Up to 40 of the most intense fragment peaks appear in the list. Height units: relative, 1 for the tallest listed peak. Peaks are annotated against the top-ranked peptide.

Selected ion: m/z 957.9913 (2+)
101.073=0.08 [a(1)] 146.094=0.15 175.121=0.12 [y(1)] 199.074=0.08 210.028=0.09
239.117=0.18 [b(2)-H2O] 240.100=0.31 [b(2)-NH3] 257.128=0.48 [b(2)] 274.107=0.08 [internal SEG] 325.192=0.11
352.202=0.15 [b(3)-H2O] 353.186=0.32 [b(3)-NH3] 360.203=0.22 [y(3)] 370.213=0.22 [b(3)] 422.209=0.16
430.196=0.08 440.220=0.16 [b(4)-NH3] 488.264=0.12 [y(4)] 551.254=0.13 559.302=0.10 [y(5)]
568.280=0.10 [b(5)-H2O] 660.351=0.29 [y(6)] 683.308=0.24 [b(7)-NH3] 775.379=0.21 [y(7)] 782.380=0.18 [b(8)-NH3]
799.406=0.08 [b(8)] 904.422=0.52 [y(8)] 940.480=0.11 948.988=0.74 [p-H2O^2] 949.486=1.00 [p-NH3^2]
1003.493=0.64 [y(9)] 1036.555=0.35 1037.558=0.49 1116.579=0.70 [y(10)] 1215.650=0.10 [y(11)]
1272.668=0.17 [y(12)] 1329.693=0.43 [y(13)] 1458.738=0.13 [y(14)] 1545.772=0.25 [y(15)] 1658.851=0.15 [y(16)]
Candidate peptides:
#1 QQLSEGGVIVEDTAQGQR, high
Mods: none | Chemical formula: C78H131N25O31 | Calculated monoisotopic mass: 1913.9443 Da | Explained intensity: 83% | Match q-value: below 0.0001 | Source protein: Cysteine--tRNA ligase (cysS, A0AB35FZW8) | Residues whose order the peaks leave open: G16-Q17

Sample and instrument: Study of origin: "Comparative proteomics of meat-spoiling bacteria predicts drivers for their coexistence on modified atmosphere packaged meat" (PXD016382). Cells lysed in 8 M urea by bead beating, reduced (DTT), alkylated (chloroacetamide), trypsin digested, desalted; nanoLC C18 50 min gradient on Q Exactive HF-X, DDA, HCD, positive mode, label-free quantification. Sample details: material: bacterial cells; medium: meat simulation medium; time: exponential growth phase. The proteins underwent trypsin digestion. MS/MS on Q Exactive HF-X, fragmentation by HCD.